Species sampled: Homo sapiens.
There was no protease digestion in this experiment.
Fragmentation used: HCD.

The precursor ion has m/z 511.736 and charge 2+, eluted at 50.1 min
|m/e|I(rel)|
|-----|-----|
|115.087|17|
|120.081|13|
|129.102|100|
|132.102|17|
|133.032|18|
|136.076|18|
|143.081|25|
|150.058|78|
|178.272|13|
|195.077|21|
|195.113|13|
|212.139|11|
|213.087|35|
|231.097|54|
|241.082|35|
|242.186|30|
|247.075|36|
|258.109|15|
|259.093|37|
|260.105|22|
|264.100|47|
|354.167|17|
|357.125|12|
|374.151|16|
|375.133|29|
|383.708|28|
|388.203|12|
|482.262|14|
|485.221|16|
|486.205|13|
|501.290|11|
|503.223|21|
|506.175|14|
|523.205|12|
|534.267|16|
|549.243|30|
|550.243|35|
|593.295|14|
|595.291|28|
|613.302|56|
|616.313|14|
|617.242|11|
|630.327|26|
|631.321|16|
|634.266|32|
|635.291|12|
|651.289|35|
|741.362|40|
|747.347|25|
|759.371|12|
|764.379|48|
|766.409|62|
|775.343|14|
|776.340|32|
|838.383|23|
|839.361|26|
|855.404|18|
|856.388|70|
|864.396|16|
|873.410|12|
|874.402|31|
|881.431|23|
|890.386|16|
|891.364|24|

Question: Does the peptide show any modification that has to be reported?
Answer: No.

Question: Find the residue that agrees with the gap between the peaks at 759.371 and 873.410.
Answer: With a residue mass of 114.043, asparagine (N) matches the gap of 114.039.

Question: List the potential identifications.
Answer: EELKMQNM [high, 99%]

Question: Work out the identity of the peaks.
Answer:
y1 150.06
a2 231.10
b2-H2O 241.08
internal LK 242.19
y2-NH3 247.08
b2 259.09
internal MQ 260.11
y2 264.10
b3-H2O 354.17
y3-H2O 374.15
y3-NH3 375.13
internal KMQ 388.20
b4-H2O 482.26
parent-NH3^2 503.22
y4-NH3 506.18
y4 523.21
b5-H2O 613.30
b5 631.32
y5-NH3 634.27
y5 651.29
b6-H2O 741.36
y6-NH3 747.35
b6 759.37
y6 764.38
b7-H2O 855.40
b7-NH3 856.39
b7 873.41